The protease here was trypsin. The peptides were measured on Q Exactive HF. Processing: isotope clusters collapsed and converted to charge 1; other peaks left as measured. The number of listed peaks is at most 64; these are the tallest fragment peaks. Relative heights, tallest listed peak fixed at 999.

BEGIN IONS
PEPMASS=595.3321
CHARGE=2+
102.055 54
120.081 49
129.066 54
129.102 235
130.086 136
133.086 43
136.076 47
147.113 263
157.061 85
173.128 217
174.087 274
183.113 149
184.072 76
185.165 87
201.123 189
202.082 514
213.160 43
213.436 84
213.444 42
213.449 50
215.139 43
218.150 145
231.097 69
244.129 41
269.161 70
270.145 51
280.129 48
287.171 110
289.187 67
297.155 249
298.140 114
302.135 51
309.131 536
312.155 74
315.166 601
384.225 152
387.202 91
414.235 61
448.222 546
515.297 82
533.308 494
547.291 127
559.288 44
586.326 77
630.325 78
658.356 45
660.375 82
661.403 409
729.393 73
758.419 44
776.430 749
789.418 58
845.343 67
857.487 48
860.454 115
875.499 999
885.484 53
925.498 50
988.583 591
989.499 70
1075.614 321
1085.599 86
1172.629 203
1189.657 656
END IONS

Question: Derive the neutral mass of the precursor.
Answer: It comes to 1188.650 Da, via (m/z − 1.00728) × 2.

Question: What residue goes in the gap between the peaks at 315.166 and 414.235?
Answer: The spacing comes out at 99.069. That corresponds to valine (V), residue mass 99.068.

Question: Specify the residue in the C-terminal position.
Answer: Residue: lysine (K).

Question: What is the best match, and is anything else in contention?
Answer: NSLVDKPFAAK, probability 99%

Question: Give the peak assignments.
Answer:
ion	m/z
Imm-F	120.081
y1-H2O	129.102
y1-NH3	130.086
y1	147.113
a2	174.087
b2-H2O	184.072
internal LV-CO	185.165
y2-NH3	201.123
b2	202.082
internal LV	213.160
y2	218.150
internal DK	244.129
a3	287.171
y3	289.187
b3-H2O	297.155
b3-NH3	298.140
b3	315.166
internal PFAA	387.202
b4	414.235
y5	533.308
precursor-H2O 2+	586.326
y6	661.403
y7-H2O	758.419
y7	776.430
y8-H2O	857.487
y8	875.499
y9	988.583
y10	1075.614
precursor	1189.657

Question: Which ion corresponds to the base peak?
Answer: The ion y8 accounts for m/z 875.499: the last 8 residues (VDKPFAAK), charge 1+.

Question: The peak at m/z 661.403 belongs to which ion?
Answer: The peak at m/z 661.403 is the ion y6, which here means the last 6 residues (KPFAAK), charge 1+.

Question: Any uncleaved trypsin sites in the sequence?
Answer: No site was missed.

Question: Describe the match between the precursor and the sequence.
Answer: m/z calculated: 595.3324. Resulting error: -0.5 ppm.